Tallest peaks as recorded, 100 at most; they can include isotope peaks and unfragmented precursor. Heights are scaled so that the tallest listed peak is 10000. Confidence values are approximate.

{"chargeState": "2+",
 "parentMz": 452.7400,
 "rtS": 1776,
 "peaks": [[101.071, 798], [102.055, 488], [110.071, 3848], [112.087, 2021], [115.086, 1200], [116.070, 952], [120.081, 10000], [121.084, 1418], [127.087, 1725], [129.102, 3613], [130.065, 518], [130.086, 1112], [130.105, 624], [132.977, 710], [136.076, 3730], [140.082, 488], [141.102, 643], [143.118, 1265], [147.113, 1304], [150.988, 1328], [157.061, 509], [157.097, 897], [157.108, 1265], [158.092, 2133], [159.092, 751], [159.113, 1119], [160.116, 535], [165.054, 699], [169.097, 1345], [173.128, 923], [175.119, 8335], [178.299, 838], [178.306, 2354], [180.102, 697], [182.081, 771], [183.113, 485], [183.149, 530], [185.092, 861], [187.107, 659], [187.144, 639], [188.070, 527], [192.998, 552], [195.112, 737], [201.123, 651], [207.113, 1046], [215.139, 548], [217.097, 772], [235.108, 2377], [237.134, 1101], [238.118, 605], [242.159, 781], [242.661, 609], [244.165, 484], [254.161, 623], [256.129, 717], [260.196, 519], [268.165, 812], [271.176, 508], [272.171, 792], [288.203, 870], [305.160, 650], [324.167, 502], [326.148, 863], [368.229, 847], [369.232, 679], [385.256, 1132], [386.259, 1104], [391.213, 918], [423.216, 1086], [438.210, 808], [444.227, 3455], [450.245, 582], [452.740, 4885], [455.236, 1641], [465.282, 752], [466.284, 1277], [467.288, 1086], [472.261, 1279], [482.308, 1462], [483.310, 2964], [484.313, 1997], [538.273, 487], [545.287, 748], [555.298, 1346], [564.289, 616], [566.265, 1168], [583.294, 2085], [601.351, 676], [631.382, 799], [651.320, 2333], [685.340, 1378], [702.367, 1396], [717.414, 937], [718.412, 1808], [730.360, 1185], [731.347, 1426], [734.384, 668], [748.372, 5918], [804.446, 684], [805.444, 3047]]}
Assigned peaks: 101.071 Q immonium; 112.087 R-NH3 immonium; 120.081 F immonium; 121.084 F immonium isotope; 157.108 y1-H2O; 158.092 y1-NH3; 175.119 y1; 237.134 b2-NH3; 254.161 b2; 305.160 y2-NH3; 324.167 b3-NH3; 438.210 b4-NH3; 444.227 precursor-NH3++; 450.245 y3; 452.740 precursor++; 455.236 b4; 555.298 a5; 564.289 y4; 566.265 b5-NH3; 583.294 b5; 651.320 y5; 702.367 a6; 730.360 b6; 731.347 y6-NH3; 748.372 y6
Hits:
  RPSNQFR - 0.99
Mods: none | Monoisotopic mass: 903.4675 Da | Error: -2.3 ppm | Source protein: DnaJ homolog subfamily C member 10 (O3P69_013691, A0AAW0SR35) | Species: Scylla paramamosain | Measured neutral mass: 903.465 Da | Stretches of unproven order: none

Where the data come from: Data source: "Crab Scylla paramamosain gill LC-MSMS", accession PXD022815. The material is from Scylla paramamosain. Digested with trypsin. Measured on Orbitrap Fusion Lumos (HCD).